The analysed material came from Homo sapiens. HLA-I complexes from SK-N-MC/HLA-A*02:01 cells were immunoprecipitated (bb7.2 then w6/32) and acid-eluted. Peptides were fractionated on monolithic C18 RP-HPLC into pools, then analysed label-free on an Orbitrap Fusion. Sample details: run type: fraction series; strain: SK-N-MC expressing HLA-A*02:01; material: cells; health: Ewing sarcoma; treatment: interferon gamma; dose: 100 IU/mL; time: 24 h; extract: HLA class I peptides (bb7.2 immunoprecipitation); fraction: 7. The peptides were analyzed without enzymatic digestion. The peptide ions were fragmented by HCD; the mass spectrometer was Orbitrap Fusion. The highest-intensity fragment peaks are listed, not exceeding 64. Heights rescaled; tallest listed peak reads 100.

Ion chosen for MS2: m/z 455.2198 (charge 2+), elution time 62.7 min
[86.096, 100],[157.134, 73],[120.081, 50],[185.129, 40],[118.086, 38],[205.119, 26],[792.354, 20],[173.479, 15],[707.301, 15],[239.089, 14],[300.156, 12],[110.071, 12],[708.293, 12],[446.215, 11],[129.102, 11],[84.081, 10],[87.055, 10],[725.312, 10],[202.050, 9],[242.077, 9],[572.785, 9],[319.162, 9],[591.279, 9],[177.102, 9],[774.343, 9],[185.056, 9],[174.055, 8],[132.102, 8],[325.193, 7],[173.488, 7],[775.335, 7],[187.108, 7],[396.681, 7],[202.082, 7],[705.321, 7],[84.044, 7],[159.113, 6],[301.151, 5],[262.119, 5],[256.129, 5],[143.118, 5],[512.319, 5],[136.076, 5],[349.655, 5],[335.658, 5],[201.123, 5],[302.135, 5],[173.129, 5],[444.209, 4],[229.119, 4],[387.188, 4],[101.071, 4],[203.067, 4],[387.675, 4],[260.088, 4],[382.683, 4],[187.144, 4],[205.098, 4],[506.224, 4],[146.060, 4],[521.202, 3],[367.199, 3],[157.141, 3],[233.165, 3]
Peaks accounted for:
118.086: y(1)+ +V
205.119: y(2)+ +S
319.162: y(3)+ +N
725.312: y(7)+
185.129: b(2)+ +AL
300.156: b(3)+ +D
387.188: b(4)+ +S
444.209: b(5)+ +G
591.279: b(6)+ +F
705.321: b(7)+ +N
792.354: b(8)+ +S
187.108: y(2)-H2O+
301.151: y(3)-H2O+
302.135: y(3)-NH3+
506.224: y(5)-NH3+
707.301: y(7)-H2O+
774.343: b(8)-H2O+
157.134: a(2)+
446.215: p-H2O++
177.102: GF-CO internal
185.056: DS-H2O internal
201.123: LD-CO internal
202.082: NS internal
203.067: DS internal
205.098: GF internal
229.119: LD internal
242.077: DSG-H2O internal
260.088: DSG internal
262.119: FN internal
86.096: imm. L/I
87.055: imm. N
120.081: imm. F
First choice: ALDSGFNSV
ID confidence: high
Formula: C39H60N10O15
Monoisotopic mass: 908.4240 Da
Precursor error: +1.2 ppm
Explained intensity: 71%
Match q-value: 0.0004
Protein match: DISP complex protein LRCH3 (LRCH3, Q96II8)
Position in protein: 308-316
Neutral mass: 908.425 Da